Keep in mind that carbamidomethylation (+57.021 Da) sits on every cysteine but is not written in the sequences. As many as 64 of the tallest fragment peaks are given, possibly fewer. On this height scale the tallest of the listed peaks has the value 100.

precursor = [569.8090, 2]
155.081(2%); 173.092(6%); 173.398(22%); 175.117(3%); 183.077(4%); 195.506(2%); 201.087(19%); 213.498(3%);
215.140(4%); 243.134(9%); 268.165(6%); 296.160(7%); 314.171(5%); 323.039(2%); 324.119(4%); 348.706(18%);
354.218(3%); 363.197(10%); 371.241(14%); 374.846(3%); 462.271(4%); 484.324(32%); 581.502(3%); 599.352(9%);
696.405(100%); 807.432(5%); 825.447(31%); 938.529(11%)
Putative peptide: EAIEPDLPVR, 0.99
Chemical formula: C50H83N13O17; Precursor mass error: +0.4 ppm; Bond coverage: 7 of 9; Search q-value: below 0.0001; Protein match: N-alpha-acetyl-L-2,4-diaminobutyric acid deacetylase (doeB, A0A0D8FQJ0); Organism: Ferrimicrobium acidiphilum; Cleavage: one end was not made by the enzyme; Order taken from the database: E1-A2, P8-V9
Ion assignments: 173.092 = a2; 175.117 = y1; 183.077 = b2-H2O; 201.087 = b2; 215.140 = internal-IE-CO; 243.134 = internal-IE; 296.160 = b3-H2O; 314.171 = b3; 348.706 = y6^2+; 371.241 = y3; 484.324 = y4; 599.352 = y5; 696.405 = y6; 807.432 = y7-H2O; 825.447 = y7; 938.529 = y8

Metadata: Organism: Ferrimicrobium acidiphilum DSM 19497. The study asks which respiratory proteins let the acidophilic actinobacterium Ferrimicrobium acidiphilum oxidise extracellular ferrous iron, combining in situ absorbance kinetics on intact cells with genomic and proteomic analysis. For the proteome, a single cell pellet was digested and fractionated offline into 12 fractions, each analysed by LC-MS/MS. Experimental condition: run type: fraction series; strain: DSM 19497; material: cells; fraction: basic reverse phase fraction 04. Protease for the digest: trypsin. Data were collected with HCD fragmentation on Orbitrap Fusion.